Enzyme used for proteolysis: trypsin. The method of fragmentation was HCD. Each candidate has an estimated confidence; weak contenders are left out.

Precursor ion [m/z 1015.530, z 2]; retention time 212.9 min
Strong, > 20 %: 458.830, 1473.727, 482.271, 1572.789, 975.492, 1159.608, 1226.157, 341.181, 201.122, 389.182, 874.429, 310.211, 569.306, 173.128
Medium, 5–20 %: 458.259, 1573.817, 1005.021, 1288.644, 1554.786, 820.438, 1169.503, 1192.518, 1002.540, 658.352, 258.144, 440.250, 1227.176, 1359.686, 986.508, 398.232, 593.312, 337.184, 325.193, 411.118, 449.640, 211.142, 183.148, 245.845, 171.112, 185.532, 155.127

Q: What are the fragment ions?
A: a2+ (173.128), b2+ (201.122), int(TGV) (258.144), b4-H2O+ (341.181), b5-H2O+ (440.250), b5+ (458.259), y4+ (482.271), y5+ (569.306), y8+ (874.429), y9+ (975.492), y11+ (1159.608), y12+ (1288.644), y13+ (1359.686), y14+ (1473.727), y15-H2O+ (1554.786), y15+ (1572.789)

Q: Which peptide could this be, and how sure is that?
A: SLTGVVNAQ[Deamidated]ALTSAFSPHTK 98%

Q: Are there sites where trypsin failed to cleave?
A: Zero.

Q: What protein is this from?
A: D-3-phosphoglycerate dehydrogenase (PHGDH, O43175), residues 311 to 330.